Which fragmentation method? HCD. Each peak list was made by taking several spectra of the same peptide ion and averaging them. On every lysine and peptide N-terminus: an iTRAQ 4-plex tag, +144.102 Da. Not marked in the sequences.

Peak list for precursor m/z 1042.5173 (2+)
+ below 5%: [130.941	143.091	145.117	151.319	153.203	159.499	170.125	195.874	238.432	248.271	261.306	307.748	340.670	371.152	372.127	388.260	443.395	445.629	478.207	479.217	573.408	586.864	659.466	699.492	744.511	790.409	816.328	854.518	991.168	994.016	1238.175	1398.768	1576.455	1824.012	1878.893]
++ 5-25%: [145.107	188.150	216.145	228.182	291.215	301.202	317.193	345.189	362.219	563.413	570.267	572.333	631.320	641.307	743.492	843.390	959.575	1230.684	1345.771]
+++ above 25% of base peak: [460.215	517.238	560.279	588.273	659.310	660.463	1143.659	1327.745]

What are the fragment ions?
y1: 291.215
y2: 563.413
y3: 660.463
b1: 216.145
b2: 345.189
b3: 460.215
b4: 517.238
b5: 588.273
b6: 659.310
b8: 843.390
y4-H3PO4: 743.492
y6-H3PO4: 959.575
y8-H3PO4: 1143.659
y8-H3PO4++: 572.333
y9-H3PO4: 1230.684
y10-H3PO4: 1327.745
y11-H3PO4: 1398.768
b5-H2O: 570.267
b6-H2O: 641.307
a1: 188.150
a2: 317.193
a5: 560.279
a6: 631.320
whole tag: 145.107

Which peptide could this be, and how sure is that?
{"AEDGAAPSPSSET[Phospho]PKK": 0.90, "AEDGAAPSPSS[Phospho]ETPKK": 0.05}
Too few site-determining ions to place the modification firmly.

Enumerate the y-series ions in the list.
y1, y2 and y3.

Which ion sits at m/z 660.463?
m/z 660.463, ion y3, the last 3 residues (PKK), charge 1+.

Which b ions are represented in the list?
b1, b2, b3, b4, b5, b6 and b8.